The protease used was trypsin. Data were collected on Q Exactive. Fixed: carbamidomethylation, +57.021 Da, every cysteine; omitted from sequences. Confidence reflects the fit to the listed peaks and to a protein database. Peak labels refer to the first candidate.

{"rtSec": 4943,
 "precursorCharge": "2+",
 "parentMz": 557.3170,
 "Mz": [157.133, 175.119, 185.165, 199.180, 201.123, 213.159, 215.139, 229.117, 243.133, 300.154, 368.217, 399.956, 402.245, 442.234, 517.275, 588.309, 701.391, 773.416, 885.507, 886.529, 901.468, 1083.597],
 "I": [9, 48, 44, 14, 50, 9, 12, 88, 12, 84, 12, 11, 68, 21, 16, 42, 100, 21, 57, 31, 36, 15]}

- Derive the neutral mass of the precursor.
  1112.619 Da. Working: subtract the proton mass 1.00728 from the m/z, then multiply by 2.

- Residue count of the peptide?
  11 residues long.

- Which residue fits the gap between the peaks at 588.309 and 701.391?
  Measured gap 113.082 versus residue mass 113.084: a match to leucine or isoleucine (L/I).

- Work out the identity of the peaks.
  175.119: y1, 402.245: y4, 517.275: y5, 588.309: y6, 701.391: y7, 885.507: y9, 229.117: b2, 300.154: b3, 201.123: a2

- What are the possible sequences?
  {"VEAILADGVAR": 0.99}

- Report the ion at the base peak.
  The peak at m/z 701.391 is y7: the last 7 residues (LADGVAR), charge 1+.